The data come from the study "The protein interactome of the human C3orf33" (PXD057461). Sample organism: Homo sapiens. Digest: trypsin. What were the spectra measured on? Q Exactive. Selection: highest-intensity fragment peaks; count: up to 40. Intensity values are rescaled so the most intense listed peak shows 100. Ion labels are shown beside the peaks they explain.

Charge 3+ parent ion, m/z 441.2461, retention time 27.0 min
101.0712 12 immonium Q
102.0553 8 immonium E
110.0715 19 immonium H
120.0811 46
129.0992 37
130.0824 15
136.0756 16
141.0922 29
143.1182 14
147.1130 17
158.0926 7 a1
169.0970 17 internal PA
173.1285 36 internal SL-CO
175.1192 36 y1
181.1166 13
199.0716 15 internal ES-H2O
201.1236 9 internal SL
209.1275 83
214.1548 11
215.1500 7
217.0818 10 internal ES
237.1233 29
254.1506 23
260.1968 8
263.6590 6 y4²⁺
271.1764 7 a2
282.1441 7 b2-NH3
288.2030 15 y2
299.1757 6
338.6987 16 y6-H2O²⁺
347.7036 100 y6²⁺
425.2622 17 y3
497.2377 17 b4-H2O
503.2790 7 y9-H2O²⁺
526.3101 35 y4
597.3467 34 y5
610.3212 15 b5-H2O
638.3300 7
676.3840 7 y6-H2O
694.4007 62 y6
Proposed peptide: [+57.0215]-QLESLPATHIR (prob. 70%); another sequence or form (prob. 30%)